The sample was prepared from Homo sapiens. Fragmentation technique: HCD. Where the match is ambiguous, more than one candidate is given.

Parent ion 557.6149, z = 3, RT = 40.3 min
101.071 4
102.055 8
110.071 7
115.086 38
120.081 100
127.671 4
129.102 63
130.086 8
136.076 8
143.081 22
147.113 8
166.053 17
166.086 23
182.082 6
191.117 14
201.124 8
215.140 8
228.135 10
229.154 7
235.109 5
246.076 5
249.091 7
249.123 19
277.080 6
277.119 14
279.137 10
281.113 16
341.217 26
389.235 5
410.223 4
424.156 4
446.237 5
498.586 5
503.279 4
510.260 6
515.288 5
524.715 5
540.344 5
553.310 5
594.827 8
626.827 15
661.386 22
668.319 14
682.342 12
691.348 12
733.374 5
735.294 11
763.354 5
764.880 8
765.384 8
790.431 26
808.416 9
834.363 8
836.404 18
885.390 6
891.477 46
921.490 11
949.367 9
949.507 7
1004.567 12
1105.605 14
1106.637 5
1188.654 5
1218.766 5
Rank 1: AAFEM[+15.9949]TLTEGSKLEK
Confidence: almost certain, 99%
Mods: oxidation on M5 | Elemental formula: C72H119N17O26S | Cleavages seen: 10 of 14 | Protein match: Enoyl-CoA hydratase, mitochondrial (ECHS1, P30084) | Species: Homo sapiens | Observed mass: 1669.823 Da | Residues whose order the peaks leave open: G10-K12, L13-E14
Peaks accounted for:
120.081 → F immonium
129.102 → y1-H2O
891.477 → y8
115.086 → a2
790.431 → y7
661.386 → y6
143.081 → b2
249.123 → int FE-CO
626.827 → y11++
1105.605 → y10
277.119 → int FE
682.342 → y12-H2O++
1004.567 → y9
691.348 → y12++
765.384 → y13++ isotope
764.880 → y13++
215.140 → int TL
102.055 → E immonium
594.827 → y11-CH4SO++
130.086 → y1-NH3
147.113 → y1
249.091 → int M[+15.9949]T
510.260 → y13+++
389.235 → y3
553.310 → y10++
424.156 → int FEM[+15.9949]